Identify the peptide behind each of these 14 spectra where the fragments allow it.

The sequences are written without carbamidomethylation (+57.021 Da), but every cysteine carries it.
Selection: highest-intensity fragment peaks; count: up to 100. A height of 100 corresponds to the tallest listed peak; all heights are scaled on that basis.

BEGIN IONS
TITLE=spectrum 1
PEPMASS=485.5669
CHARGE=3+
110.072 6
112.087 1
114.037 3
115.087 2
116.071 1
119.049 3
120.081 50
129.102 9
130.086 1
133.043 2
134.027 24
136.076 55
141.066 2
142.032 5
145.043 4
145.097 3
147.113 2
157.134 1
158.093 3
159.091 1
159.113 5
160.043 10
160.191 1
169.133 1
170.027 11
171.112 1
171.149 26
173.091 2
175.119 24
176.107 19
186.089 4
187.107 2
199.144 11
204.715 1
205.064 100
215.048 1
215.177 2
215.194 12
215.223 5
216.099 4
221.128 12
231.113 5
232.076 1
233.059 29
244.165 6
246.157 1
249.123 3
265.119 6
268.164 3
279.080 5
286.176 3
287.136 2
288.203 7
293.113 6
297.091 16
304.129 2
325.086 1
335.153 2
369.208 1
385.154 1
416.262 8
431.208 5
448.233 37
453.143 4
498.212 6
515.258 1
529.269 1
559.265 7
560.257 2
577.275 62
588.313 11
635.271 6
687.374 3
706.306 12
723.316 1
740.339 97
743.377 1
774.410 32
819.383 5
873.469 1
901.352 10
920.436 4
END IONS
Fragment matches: {"imm(H)": 110.072, "imm(R-NH3)": 112.087, "imm(F)": 120.081, "imm(C(cam))": 133.043, "imm(Y)": 136.076, "y1-NH3": 158.093, "y1": 175.119, "a2": 221.128, "b2-H2O": 231.113, "b2": 249.123, "internal TLA-H2O": 268.164, "internal TLA": 286.176, "internal TAN": 287.136, "y2": 335.153, "y3": 498.212, "y9-H2O^2": 559.265, "y4": 635.271, "y5": 706.306, "y6": 819.383, "y7": 920.436}
Peptide call: FTANTTLAHYCR 0.95
PTMs: only the fixed ones
Calculated mass: 1453.6772 Da
Error: +1.1 ppm
Intensity explained: 24%
Residues whose order the peaks leave open: F1-T2, A3-T5

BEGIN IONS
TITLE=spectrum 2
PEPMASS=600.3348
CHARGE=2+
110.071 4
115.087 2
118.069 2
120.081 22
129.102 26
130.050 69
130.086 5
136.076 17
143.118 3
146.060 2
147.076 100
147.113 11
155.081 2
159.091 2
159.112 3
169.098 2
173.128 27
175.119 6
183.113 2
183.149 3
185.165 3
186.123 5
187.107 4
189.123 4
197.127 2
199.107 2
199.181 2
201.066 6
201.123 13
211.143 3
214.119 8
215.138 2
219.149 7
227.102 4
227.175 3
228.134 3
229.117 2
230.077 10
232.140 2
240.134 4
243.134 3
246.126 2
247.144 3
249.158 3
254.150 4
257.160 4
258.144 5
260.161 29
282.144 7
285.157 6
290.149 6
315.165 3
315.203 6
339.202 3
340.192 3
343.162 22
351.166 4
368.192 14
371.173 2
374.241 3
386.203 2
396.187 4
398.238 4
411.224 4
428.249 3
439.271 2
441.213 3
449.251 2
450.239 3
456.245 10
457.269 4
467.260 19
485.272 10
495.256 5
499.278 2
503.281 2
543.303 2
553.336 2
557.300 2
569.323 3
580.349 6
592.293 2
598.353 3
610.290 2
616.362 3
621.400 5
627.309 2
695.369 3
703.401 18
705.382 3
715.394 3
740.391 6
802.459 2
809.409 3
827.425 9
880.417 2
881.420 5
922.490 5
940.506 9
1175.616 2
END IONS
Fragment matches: {"y1-NH3": 130.050, "y1": 147.076, "a2": 173.128, "b2-H2O": 183.113, "internal II-CO": 199.181, "b2": 201.123, "internal II": 227.175, "internal IN": 228.134, "internal N(deam)I": 229.117, "internal NN(deam)": 230.077, "b3-H2O": 240.134, "y2-NH3": 243.134, "b3": 258.144, "y2": 260.161, "internal VGAG": 285.157, "internal INN(deam)": 343.162, "b5-H2O": 368.192, "b5": 386.203, "internal INN(deam)I": 456.245, "b6-H2O": 467.260, "b6": 485.272, "b7-H2O": 580.349, "b7": 598.353, "b8-NH3": 695.369, "y6": 715.394, "b9-H2O": 809.409, "b9": 827.425, "b10": 940.506}
Peptide call: TVGAGVINN(deam)IIQ 0.50 or TVGAGVIN(deam)NIIQ 0.50
The fragments leave the site open.

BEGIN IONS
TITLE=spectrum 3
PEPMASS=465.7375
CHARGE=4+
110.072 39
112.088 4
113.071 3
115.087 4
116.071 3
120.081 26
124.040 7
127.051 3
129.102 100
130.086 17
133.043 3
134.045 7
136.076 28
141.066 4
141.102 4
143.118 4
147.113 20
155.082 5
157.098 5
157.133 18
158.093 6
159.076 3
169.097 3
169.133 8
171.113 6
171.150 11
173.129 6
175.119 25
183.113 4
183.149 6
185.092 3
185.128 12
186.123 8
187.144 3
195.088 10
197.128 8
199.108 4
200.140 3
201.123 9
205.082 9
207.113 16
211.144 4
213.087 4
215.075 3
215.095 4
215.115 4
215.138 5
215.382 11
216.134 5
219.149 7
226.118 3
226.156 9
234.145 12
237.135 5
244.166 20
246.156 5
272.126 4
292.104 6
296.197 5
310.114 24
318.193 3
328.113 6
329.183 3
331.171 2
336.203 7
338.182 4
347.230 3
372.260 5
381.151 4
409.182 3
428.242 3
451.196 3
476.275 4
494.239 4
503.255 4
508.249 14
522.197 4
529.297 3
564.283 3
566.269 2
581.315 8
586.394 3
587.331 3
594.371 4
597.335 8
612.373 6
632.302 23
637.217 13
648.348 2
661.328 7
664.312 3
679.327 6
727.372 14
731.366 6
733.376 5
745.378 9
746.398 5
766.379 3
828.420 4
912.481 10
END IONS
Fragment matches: {"imm(H)": 110.072, "y1-H2O": 129.102, "y1-NH3": 130.086, "y1": 147.113, "a2": 171.150, "y2-H2O": 216.134, "y2": 234.145, "internal HGD": 310.114, "b3-H2O": 318.193, "internal DPD": 328.113, "b3": 336.203, "y3": 347.230, "internal GGHE": 381.151, "b8-H2O^2": 409.182, "y8^2": 428.242, "y4": 476.275, "b10-H2O^2": 494.239, "b5": 508.249, "y7": 727.372, "y9": 912.481}
Peptide call: VVHGDPDDLGKGGHELSK 0.99
PTMs: none
Calculated mass: 1858.9173 Da
Error: +1.9 ppm
Intensity explained: 36%
Residues whose order the peaks leave open: V1-H3, G4-D5, P6-L9, G12-H14

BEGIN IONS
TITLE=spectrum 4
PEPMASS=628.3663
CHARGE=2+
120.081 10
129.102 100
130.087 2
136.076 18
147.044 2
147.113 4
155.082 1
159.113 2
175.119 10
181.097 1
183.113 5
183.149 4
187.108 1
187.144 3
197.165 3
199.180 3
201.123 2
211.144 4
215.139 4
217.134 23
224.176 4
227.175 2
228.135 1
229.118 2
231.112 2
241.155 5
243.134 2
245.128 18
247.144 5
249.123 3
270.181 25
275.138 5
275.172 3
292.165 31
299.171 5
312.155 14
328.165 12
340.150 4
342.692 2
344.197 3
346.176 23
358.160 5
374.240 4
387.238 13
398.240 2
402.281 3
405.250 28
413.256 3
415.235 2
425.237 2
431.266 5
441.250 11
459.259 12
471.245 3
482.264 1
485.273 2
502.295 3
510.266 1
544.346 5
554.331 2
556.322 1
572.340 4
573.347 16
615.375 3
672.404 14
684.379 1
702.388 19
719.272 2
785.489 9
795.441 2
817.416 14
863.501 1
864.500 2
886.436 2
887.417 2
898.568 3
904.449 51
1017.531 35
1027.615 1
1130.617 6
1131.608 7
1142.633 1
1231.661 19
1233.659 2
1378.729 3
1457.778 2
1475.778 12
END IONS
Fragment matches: {"y1-H2O": 129.102, "y1-NH3": 130.087, "y1": 147.113, "a2": 201.123, "b2": 229.118, "y2": 275.172, "b3-H2O": 340.150, "b3": 358.160, "y3": 374.240, "b4": 471.245, "y4-NH3": 485.273, "y4": 502.295, "y5": 615.375, "y6": 672.404, "y7": 785.489, "y8": 898.568, "y9": 1027.615, "y10": 1142.633}
Peptide call: LS(fo)ELLGIQVQK 0.35 or (fo)-LSELLGIQVQK 0.05
The fragments leave the site open.

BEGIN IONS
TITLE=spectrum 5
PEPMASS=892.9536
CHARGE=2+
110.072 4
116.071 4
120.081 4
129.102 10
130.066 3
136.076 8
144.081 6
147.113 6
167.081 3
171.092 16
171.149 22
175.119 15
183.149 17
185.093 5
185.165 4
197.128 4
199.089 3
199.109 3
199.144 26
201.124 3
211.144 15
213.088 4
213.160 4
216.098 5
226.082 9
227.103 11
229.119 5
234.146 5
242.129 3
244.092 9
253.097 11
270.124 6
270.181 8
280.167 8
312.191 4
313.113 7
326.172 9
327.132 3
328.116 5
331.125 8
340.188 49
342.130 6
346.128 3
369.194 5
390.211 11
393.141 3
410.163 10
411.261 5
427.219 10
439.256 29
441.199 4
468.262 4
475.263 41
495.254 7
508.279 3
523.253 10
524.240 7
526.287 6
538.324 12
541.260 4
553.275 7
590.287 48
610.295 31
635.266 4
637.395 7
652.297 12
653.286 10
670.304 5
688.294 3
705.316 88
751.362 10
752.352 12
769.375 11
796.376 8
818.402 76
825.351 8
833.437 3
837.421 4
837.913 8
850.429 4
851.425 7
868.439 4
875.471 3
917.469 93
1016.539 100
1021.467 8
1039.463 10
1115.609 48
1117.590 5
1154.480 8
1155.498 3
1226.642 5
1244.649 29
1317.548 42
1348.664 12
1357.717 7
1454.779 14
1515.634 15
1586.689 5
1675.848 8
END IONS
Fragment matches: {"internal SP-H2O": 167.081, "internal VV-CO": 171.149, "y1": 175.119, "internal PL-CO": 183.149, "internal SP": 185.093, "internal VI-CO": 185.165, "internal VV": 199.144, "internal EV-CO": 201.124, "internal PL": 211.144, "internal VI": 213.160, "a2": 216.098, "b2-H2O": 226.082, "internal EV": 229.119, "b2": 244.092, "b3-H2O": 313.113, "b3": 331.125, "internal PLE": 340.188, "b4-H2O": 410.163, "internal SPLE": 427.219, "internal PLEV": 439.256, "y5": 475.263, "b5-H2O": 523.253, "b5-NH3": 524.240, "internal PLEVV": 538.324, "b5": 541.260, "y6": 590.287, "internal PLEVVV": 637.395, "b6-H2O": 652.297, "b6-NH3": 653.286, "b6": 670.304, "y7-NH3": 688.294, "y7": 705.316, "b7-H2O": 751.362, "b7-NH3": 752.352, "b7": 769.375, "y8": 818.402, "b8-H2O": 850.429, "b8": 868.439, "y9": 917.469, "y10": 1016.539, "y11": 1115.609, "y12-H2O": 1226.642, "y12": 1244.649, "y13": 1357.717, "y14": 1454.779}
Peptide call: ENSPLEVVVIN(deam)DSGGVR 0.99
PTMs: deamidation on N11
Calculated mass: 1783.8952 Da
Error: -1.4 ppm
Intensity explained: 69%
Residues whose order the peaks leave open: E1-N2, S13-V16

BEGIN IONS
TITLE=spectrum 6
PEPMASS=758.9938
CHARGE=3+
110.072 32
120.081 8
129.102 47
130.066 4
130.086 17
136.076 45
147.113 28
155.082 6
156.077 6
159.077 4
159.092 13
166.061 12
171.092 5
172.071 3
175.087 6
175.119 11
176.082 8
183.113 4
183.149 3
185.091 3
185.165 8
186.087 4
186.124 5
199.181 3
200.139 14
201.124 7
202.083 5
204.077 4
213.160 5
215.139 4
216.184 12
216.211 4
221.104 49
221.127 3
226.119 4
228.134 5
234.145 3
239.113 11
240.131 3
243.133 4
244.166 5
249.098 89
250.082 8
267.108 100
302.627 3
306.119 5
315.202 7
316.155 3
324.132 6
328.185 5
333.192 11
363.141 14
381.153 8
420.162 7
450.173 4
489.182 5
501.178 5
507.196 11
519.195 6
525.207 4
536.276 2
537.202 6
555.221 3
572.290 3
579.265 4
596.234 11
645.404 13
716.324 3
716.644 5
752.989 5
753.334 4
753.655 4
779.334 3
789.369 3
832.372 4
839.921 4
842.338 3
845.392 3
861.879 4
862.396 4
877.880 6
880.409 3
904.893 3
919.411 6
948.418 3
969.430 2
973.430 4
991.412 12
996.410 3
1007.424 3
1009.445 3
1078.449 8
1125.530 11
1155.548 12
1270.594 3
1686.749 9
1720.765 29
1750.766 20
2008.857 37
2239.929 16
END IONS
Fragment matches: {"imm(H)": 110.072, "y1-H2O": 129.102, "y1-NH3": 130.086, "imm(Y)": 136.076, "y1": 147.113, "internal PG": 155.082, "imm(W)": 159.092, "internal GN": 172.071, "internal SP": 185.091, "internal NS": 202.083, "a2": 239.113, "b2-H2O": 249.098, "b2": 267.108, "b6-H2O^2": 302.627, "b3-H2O": 306.119, "b3": 324.132, "y2": 333.192, "b4-H2O": 420.162, "b5-H2O": 507.196, "b5": 525.207, "internal PGYYD": 596.234, "parent-H2O^3": 752.989, "b8": 842.338, "y14^2": 919.411, "y16-NH3^2": 996.410, "y8": 1155.548, "y13": 1750.766, "y16": 2008.857}
Peptide call: EHGNSPGYYDGRYWT(fo)MWK 0.35

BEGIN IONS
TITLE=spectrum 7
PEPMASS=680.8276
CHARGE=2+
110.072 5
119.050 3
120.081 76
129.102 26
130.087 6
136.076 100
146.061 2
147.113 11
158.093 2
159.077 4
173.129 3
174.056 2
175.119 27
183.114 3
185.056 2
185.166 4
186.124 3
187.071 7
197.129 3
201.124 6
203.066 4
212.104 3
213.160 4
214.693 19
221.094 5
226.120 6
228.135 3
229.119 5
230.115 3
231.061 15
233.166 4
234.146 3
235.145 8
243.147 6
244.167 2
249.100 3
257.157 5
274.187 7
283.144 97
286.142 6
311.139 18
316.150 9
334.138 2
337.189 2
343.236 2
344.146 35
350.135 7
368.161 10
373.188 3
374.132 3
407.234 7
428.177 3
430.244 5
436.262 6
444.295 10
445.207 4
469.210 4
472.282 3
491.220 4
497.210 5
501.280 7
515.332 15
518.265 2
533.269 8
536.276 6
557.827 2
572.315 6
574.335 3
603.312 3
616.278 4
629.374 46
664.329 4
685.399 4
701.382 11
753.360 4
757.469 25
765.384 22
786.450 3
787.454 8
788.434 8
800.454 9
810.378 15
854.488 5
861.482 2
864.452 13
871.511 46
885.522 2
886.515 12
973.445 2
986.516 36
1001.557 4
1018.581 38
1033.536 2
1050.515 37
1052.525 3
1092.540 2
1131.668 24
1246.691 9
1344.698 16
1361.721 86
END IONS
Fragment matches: {"imm(F)": 120.081, "y1-H2O": 129.102, "y1-NH3": 130.087, "imm(Y)": 136.076, "y1": 147.113, "a2": 283.144, "internal GEV": 286.142, "b2": 311.139, "y3-CH4SO": 343.236, "internal YGE": 350.135, "b3": 368.161, "y3": 407.234, "y4-H2O": 518.265, "y4": 536.276, "y5": 664.329, "y6-CH4SO": 701.382, "y6": 765.384, "y7-CH4SO": 800.454, "y7": 864.452, "y9-CH4SO": 986.516, "y9": 1050.515}
Peptide call: FYGEVTQQ(deam)M(ox)LK 0.95
PTMs: deamidation on Q8 and oxidation on M9
Calculated mass: 1359.6381 Da
Error: +1.9 ppm
Intensity explained: 42%
Residues whose order the peaks leave open: F1-Y2, M9-L10

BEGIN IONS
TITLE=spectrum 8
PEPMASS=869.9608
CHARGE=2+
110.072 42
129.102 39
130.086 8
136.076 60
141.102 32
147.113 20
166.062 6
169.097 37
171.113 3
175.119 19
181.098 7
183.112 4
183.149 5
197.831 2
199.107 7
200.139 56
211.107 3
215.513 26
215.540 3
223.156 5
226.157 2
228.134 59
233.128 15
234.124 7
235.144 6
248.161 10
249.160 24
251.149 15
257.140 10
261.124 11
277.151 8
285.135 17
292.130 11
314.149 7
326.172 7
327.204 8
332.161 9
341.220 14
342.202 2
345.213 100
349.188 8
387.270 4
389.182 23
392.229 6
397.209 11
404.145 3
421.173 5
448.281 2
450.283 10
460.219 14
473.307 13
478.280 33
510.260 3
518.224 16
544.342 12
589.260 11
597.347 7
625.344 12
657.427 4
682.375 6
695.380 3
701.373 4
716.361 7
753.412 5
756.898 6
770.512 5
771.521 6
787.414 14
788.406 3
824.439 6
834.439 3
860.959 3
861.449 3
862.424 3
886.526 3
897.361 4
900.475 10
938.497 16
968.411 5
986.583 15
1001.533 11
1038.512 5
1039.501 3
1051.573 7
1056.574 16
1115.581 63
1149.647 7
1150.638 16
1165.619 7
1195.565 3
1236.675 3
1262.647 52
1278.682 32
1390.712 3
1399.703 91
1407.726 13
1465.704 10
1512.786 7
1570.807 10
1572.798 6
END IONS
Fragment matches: {"y1-H2O": 129.102, "y1-NH3": 130.086, "imm(Y)": 136.076, "a2": 141.102, "y1": 147.113, "b2": 169.097, "y2": 248.161, "b3-H2O": 314.149, "y3-H2O": 327.204, "b3": 332.161, "internal DLL": 342.202, "y3": 345.213, "internal PYQ": 389.182, "internal YQE": 421.173, "b4": 460.219, "y4": 473.307, "internal PYQE": 518.224, "y5": 544.342, "b5": 589.260, "y6": 657.427, "y7": 770.512, "y7 13C": 771.521, "b8": 968.411, "y9": 986.583, "y10": 1149.647, "y11": 1278.682}
Peptide call: APYQEYTDLLAKPTK picked at isotope +1 0.99
PTMs: none
Calculated mass: 1736.8985 Da
Intensity explained: 35%
Residues whose order the peaks leave open: A1-P2, T7-D8

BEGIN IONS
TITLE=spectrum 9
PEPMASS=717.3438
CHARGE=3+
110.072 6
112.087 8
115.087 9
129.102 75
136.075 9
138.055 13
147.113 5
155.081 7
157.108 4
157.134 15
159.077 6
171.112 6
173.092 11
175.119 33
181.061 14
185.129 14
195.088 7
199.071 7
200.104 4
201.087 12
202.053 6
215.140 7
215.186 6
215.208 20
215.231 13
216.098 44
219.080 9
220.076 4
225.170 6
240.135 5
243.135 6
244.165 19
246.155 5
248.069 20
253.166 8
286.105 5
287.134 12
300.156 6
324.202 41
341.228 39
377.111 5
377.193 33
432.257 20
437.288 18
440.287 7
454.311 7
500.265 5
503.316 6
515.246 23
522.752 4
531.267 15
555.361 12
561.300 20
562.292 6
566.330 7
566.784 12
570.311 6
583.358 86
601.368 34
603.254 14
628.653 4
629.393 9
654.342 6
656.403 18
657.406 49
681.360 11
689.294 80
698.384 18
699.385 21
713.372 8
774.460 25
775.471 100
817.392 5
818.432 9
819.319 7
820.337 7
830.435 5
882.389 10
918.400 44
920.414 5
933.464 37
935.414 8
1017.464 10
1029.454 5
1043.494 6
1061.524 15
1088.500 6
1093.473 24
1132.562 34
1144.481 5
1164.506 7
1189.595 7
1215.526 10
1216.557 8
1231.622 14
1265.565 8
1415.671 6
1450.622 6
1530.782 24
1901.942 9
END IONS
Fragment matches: {"imm(R-NH3)": 112.087, "y1-H2O": 157.108, "y1": 175.119, "a2": 220.076, "b2": 248.069, "internal AEV": 300.156, "b3": 377.111, "y4": 432.257, "y9-NH3^2": 522.752, "y9^2": 531.267, "y5": 561.300, "y10^2": 566.784, "y7": 818.432, "b7": 819.319, "b8": 918.400, "y8": 933.464, "b9": 1017.464, "y9-H2O": 1043.494, "y9": 1061.524, "b10": 1088.500, "y10": 1132.562, "b11": 1216.557, "y11": 1231.622, "y14": 1530.782, "y17": 1901.942}
Peptide call: SCENKAEVVAQDEKESGLR picked at isotope +1 0.99
PTMs: only the fixed ones
Calculated mass: 2148.0117 Da
Intensity explained: 24%
Residues whose order the peaks leave open: S1-C2, N4-K5, A6-E7, E13-K14, S16-L18

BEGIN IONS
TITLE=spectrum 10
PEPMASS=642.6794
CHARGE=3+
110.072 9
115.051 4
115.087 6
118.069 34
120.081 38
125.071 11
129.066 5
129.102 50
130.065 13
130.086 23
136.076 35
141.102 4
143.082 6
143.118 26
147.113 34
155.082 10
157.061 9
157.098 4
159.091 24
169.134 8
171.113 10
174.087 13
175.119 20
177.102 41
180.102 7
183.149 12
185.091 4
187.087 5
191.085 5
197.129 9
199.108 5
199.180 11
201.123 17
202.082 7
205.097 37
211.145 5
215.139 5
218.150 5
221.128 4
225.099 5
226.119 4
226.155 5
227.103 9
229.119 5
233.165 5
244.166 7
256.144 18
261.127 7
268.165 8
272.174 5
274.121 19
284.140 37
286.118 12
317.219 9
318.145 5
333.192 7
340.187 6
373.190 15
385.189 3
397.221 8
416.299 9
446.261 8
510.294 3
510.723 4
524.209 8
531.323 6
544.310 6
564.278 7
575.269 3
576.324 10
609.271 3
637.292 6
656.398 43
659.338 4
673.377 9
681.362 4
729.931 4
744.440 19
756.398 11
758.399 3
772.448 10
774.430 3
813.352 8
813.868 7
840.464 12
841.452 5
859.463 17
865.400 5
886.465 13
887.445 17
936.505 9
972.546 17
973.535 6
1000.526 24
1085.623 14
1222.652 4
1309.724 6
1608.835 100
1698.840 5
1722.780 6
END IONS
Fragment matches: {"imm(H)": 110.072, "imm(F)": 120.081, "y1": 175.119, "a2": 177.102, "b2-H2O": 187.087, "b2": 205.097, "b4-H2O": 397.221, "y3": 416.299, "internal PSDSH": 524.209, "y4": 531.323, "internal PSDSHL": 637.292, "y6": 744.440, "y13^2": 756.398, "y7-H2O": 841.452, "y7": 859.463, "y8": 972.546, "y9": 1085.623, "y11": 1309.724, "y14": 1608.835}
Peptide call: GFLPSDSHLLDNVDKIR 0.90
PTMs: none
Calculated mass: 1925.0007 Da
Error: +8.1 ppm
Intensity explained: 30%
Residues whose order the peaks leave open: G1-F2, S5-D6, S7-H8, N12-V13, K15-I16

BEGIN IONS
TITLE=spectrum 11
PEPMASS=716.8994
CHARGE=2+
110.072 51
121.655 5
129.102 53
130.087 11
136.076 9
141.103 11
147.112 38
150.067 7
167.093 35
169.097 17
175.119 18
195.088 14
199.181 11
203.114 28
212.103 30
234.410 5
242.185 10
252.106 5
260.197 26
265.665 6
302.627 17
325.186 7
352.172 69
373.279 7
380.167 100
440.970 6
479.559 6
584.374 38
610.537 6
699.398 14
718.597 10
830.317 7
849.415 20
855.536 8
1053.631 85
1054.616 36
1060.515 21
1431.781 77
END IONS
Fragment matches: {"imm(H)": 110.072, "y1-H2O": 129.102, "y1-NH3": 130.087, "y1": 147.112, "internal GH-CO": 167.093, "internal GH": 195.088, "internal PN": 212.103, "y2-H2O": 242.185, "y2": 260.197, "internal PNL": 325.186, "a4": 352.172, "y3": 373.279, "b4": 380.167, "y5": 584.374, "b9": 849.415, "y8": 855.536, "y10": 1053.631, "b11": 1060.515}
Peptide call: GQGHPTGLTPNLLK 0.90
PTMs: none
Calculated mass: 1431.7834 Da
Error: +0.6 ppm
Intensity explained: 67%
Residues whose order the peaks leave open: G1-H4, P5-T6, G7-T9, P10-N11

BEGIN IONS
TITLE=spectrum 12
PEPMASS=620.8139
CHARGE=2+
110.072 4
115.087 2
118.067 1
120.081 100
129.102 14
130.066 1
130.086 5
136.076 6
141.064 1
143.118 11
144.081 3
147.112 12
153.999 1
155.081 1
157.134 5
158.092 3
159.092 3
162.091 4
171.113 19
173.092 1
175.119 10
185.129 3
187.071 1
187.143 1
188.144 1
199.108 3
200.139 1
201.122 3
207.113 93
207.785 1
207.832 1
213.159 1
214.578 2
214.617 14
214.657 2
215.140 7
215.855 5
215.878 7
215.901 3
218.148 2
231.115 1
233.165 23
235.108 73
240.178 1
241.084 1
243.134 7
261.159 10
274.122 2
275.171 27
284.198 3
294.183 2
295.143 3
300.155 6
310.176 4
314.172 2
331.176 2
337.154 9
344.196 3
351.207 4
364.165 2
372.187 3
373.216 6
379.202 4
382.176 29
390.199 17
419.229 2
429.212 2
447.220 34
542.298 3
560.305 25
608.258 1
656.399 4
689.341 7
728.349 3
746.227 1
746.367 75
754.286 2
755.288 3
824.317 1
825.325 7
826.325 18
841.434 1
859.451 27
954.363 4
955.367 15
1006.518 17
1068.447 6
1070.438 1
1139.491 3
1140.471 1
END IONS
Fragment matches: {"imm(F)": 120.081, "y1-H2O": 129.102, "y1-NH3": 130.086, "internal LG-CO": 143.118, "y1": 147.112, "internal LG": 171.113, "internal GE": 187.071, "y2-H2O": 200.139, "y2-NH3": 201.122, "a2": 207.113, "internal EI-CO": 215.140, "y2": 218.148, "internal FL-CO": 233.165, "b2": 235.108, "internal EI": 243.134, "internal FL": 261.159, "y3": 275.171, "internal FF": 295.143, "internal LGE": 300.155, "b3-H2O": 364.165, "y4-H2O": 372.187, "b3": 382.176, "y4": 390.199, "y5": 447.220, "y6": 560.305, "y7": 689.341, "y8": 746.367, "y9-H2O": 841.434, "y9": 859.451, "y10": 1006.518}
Peptide call: SFFLGEIGN(deam)GAK 0.99
PTMs: deamidation on N9
Calculated mass: 1239.6136 Da
Error: -0.2 ppm
Intensity explained: 75%
Residues whose order the peaks leave open: S1-F2

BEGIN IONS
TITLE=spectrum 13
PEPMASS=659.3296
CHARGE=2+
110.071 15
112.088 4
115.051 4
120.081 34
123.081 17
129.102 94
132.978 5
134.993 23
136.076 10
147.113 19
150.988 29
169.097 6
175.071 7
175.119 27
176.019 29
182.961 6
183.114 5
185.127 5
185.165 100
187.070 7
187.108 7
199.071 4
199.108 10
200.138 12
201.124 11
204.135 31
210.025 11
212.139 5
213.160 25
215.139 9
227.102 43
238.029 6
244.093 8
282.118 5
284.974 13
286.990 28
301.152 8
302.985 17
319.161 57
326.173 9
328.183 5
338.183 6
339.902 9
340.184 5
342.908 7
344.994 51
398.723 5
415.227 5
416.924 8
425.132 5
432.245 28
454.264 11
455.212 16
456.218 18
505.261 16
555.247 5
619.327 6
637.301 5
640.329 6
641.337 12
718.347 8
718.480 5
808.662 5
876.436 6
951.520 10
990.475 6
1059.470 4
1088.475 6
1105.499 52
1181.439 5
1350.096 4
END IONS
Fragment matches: {"y1-H2O": 129.102, "y1": 147.113, "a2": 185.165, "y2-NH3": 187.108, "y2": 204.135, "b2": 213.160, "y3-H2O": 301.152, "y3": 319.161, "b3": 328.183, "y5": 505.261, "y8": 876.436, "y9": 990.475, "y10-NH3": 1088.475, "y10": 1105.499}
Peptide call: IVDNET(fo)ISVDGK 0.85
PTMs: formylation on T6
Calculated mass: 1316.6460 Da
Error: -1.0 ppm
Intensity explained: 39%
Residues whose order the peaks leave open: I1-V2, E5-I7, S8-V9

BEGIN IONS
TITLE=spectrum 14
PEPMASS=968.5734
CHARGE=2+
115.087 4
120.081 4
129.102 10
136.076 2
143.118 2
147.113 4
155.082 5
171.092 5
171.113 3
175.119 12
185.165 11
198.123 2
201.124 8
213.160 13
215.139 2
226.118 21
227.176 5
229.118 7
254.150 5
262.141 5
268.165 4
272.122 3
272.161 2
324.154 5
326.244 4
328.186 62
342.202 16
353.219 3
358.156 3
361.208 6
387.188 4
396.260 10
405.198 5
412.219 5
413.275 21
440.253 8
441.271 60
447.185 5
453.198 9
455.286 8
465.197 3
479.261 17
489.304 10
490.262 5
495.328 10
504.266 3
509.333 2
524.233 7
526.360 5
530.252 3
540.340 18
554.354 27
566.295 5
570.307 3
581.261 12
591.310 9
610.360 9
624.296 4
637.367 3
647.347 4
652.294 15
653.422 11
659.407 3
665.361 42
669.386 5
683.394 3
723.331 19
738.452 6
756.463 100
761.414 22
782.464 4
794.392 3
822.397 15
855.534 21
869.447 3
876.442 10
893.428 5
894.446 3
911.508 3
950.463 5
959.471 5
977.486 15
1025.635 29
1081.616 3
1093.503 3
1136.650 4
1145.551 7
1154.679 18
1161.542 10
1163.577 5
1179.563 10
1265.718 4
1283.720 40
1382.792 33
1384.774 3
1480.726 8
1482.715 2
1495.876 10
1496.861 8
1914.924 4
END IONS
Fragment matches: {"y1-H2O": 129.102, "internal GI-CO": 143.118, "y1": 147.113, "internal PG": 155.082, "internal GI": 171.113, "a2": 185.165, "internal DI-CO": 201.124, "b2": 213.160, "internal IL": 227.176, "internal DI": 229.118, "internal VPG": 254.150, "y2": 262.141, "internal PGI": 268.165, "internal ILV": 326.244, "b3": 328.186, "internal DIL": 342.202, "y3": 361.208, "internal PGIK": 396.260, "a4": 413.275, "b4": 441.271, "internal ILVE": 455.286, "y4": 489.304, "internal PGIKV": 495.328, "a5": 526.360, "b5": 554.354, "internal PGIKVD": 610.360, "b6": 653.422, "y6": 659.407, "y7-H2O": 738.452, "y7": 756.463, "b7": 782.464, "y8": 855.534, "b8": 911.508, "y10": 1025.635, "b10": 1081.616, "y11": 1154.679, "y12-H2O": 1265.718, "y12": 1283.720, "y13": 1382.792, "y14": 1495.876}
Peptide call: IVDILVEQ(deam)GIVPGIKVDK 0.99
PTMs: deamidation on Q8
Calculated mass: 1935.1292 Da
Error: +1.6 ppm
Intensity explained: 59%
Residues whose order the peaks leave open: I1-V2, G9-I10, G13-I14

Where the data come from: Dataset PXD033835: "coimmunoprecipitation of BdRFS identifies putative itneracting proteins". Taxon: Brachypodium distachyon. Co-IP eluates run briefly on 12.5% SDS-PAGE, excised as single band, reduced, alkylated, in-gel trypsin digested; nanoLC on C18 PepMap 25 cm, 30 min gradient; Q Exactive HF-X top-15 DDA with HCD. Digest: trypsin. Fragments with a clear isotope pattern were recalculated as singly charged ions.